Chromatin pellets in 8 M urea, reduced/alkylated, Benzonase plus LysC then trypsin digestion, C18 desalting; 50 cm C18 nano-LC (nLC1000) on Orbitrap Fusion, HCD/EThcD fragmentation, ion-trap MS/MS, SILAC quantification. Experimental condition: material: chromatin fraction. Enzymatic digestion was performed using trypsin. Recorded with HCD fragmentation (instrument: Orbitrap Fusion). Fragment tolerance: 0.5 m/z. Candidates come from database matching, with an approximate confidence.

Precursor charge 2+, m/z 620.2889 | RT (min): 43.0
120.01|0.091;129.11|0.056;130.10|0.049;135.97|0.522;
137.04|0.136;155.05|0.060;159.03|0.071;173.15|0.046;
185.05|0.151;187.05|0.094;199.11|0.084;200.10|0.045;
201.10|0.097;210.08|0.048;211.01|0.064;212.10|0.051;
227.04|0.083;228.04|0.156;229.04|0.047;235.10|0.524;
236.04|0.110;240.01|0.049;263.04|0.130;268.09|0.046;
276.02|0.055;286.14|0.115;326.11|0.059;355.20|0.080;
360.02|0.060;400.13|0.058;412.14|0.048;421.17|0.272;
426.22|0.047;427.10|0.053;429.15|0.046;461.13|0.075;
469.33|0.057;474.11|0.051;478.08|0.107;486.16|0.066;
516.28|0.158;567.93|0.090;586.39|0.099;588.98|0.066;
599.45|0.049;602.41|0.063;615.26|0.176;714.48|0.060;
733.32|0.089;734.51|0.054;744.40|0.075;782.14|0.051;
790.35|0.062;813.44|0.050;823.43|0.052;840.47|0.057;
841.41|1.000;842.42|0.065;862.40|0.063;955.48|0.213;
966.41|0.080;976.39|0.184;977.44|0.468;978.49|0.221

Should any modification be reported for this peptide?
Affirmative: carbamidomethylation on C6 and a heavy SILAC label on R9.

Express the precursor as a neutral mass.
1238.563 Da = 2 × (m/z − 1.00728).

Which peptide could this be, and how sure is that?
YVDEFC[Carbamidomethyl]LQR[Label:13C(6)15N(4)]
Probability correct: 99%
Not ruled out: none found

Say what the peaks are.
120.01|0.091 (imm(F));129.11|0.056 (n/a);130.10|0.049 (n/a);135.97|0.522 (n/a);
137.04|0.136 (n/a);155.05|0.060 (n/a);159.03|0.071 (n/a);173.15|0.046 (n/a);
185.05|0.151 (y1);187.05|0.094 (n/a);199.11|0.084 (n/a);200.10|0.045 (n/a);
201.10|0.097 (n/a);210.08|0.048 (n/a);211.01|0.064 (n/a);212.10|0.051 (n/a);
227.04|0.083 (n/a);228.04|0.156 (n/a);229.04|0.047 (n/a);235.10|0.524 (a2);
236.04|0.110 (n/a);240.01|0.049 (n/a);263.04|0.130 (b2);268.09|0.046 (n/a);
276.02|0.055 (n/a);286.14|0.115 (n/a);326.11|0.059 (n/a);355.20|0.080 (n/a);
360.02|0.060 (b3-H2O);400.13|0.058 (n/a);412.14|0.048 (n/a);421.17|0.272 (n/a);
426.22|0.047 (y3);427.10|0.053 (n/a);429.15|0.046 (n/a);461.13|0.075 (n/a);
469.33|0.057 (n/a);474.11|0.051 (n/a);478.08|0.107 (n/a);486.16|0.066 (n/a);
516.28|0.158 (n/a);567.93|0.090 (n/a);586.39|0.099 (y4);588.98|0.066 (n/a);
599.45|0.049 (n/a);602.41|0.063 (n/a);615.26|0.176 (n/a);714.48|0.060 (n/a);
733.32|0.089 (y5);734.51|0.054 (y5 isotope);744.40|0.075 (n/a);782.14|0.051 (n/a);
790.35|0.062 (n/a);813.44|0.050 (n/a);823.43|0.052 (n/a);840.47|0.057 (n/a);
841.41|1.000 (n/a);842.42|0.065 (n/a);862.40|0.063 (y6);955.48|0.213 (n/a);
966.41|0.080 (n/a);976.39|0.184 (n/a);977.44|0.468 (y7);978.49|0.221 (y7 isotope)

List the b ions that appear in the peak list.
b2.

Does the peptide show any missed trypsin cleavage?
No missed cleavages.

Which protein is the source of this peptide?
Uncharacterized protein YOL098C (YOL098C, Q12496), residues 947 to 955.